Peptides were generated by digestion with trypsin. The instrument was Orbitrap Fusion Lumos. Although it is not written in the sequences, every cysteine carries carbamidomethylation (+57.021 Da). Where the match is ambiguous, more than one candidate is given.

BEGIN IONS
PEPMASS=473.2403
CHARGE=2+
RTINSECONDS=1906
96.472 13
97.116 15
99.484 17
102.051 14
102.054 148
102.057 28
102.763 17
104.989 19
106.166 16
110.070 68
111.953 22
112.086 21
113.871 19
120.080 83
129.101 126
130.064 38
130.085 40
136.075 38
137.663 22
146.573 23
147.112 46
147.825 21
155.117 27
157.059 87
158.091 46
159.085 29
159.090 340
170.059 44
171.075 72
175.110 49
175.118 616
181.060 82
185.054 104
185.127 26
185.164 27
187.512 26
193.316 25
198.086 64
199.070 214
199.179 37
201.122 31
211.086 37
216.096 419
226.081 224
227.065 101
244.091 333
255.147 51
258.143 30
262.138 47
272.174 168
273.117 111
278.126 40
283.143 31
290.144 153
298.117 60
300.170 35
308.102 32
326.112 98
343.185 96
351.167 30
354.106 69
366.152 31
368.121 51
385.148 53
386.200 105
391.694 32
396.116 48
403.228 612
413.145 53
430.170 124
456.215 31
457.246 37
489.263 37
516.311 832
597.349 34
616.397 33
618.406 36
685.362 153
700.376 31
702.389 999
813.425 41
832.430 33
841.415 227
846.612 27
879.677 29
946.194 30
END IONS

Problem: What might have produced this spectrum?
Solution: NEWILDR
How sure: 0.99

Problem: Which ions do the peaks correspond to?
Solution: 175.118 -> y1 +R, 290.144 -> y2 +D, 403.228 -> y3 +L, 516.311 -> y4 +I, 702.389 -> y5 +W, 244.091 -> b2 +NE, 430.170 -> b3 +W, 158.091 -> y1-NH3, 273.117 -> y2-NH3, 386.200 -> y3-NH3, 685.362 -> y5-NH3, 343.185 -> y5-NH3 2+, 813.425 -> y6-H2O, 226.081 -> b2-H2O, 227.065 -> b2-NH3, 413.145 -> b3-NH3, 216.096 -> a2, 272.174 -> int WI-CO, 300.170 -> int WI, 102.054 -> immonium E, 112.086 -> immonium R-NH3, 159.090 -> immonium W

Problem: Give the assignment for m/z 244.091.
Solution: That peak, m/z 244.091, is b2: the first 2 residues (NE), charge 1+.

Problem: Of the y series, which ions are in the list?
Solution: y1, y2, y3, y4 and y5.

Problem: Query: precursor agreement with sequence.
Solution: The calculated m/z is 473.2431, so the error is -5.8 ppm.

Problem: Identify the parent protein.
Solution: Hydroxymethylglutaryl-CoA synthase (Fjoh_0678, A5FM54), residues 429 to 435.